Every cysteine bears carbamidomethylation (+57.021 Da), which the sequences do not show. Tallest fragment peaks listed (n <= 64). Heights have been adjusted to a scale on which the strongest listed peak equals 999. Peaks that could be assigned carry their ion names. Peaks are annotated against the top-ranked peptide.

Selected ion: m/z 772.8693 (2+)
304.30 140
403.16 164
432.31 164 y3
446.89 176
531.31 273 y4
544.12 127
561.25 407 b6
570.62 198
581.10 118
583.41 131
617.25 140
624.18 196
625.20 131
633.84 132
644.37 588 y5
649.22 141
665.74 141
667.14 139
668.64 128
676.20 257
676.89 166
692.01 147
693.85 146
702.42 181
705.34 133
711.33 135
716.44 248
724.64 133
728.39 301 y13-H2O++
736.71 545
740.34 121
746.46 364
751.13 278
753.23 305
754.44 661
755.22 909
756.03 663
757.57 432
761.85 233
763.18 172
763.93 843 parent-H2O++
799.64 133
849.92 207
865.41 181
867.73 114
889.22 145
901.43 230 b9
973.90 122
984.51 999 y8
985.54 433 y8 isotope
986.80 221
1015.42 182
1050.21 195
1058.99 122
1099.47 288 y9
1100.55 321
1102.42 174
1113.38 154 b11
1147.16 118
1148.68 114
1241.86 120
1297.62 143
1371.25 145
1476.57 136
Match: AATDSDPGWLVEQR
Assignment confidence: 0.90
Competing matches: none
Monoisotopic mass: 1543.7267 Da
Precursor error: -1.7 ppm
Protein: Lysosomal Pro-X carboxypeptidase (KP509_09G057600, A0A8T2U1I5)
Location: 498-511

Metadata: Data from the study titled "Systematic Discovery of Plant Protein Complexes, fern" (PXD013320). Sample: Ceratopteris richardii. Recorded for this sample: run type: fraction series; material: frond extract; extract: native extract, size exclusion chromatography. Proteins were cut into peptides with trypsin. Acquired on Orbitrap Fusion. Fragments were measured at unit resolution, so match them within 0.5 m/z.